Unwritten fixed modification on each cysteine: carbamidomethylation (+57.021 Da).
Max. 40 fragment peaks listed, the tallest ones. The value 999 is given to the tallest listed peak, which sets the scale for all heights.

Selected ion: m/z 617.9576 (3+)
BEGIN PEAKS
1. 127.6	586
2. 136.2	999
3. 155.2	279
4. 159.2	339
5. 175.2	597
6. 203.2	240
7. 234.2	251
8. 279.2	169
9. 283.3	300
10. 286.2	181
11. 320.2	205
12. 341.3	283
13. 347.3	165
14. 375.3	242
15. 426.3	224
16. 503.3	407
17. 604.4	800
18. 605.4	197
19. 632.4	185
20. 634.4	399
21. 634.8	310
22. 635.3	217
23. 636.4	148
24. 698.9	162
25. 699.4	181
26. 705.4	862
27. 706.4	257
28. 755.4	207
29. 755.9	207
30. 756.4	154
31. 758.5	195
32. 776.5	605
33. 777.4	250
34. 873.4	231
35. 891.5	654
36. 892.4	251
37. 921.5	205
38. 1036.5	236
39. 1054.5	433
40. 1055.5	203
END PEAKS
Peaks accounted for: immonium Y (136.2), y1 (175.2), b2 (203.2), y3 (375.3), y4 (503.3), y5 (604.4), y5 13C (605.4), y6 (705.4), y6 13C (706.4), y7-H2O (758.5), y7 (776.5), y7 13C (777.4), y8 (891.5), y8 13C (892.4), y9 (1054.5), y9 13C (1055.5)
Proposed sequence: AMYFDGLYDATTQTVR 0.99
Monoisotopic mass: 1850.8509 Da
Explained intensity: 55%
Bonds covered: 9 of 15
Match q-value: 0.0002
From protein: Photosystem antenna protein-like (Tery_1667, Q114Y6)
Position in protein: 160-175

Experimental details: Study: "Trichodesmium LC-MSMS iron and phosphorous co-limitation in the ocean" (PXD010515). Organism of origin: Trichodesmium erythraeum IMS101. Experimental condition: strain: IMS101. Proteins were proteolysed with trypsin. Mass spectrometer used: Orbitrap Fusion. Low-resolution MS/MS; allow 0.5 m/z on fragment masses.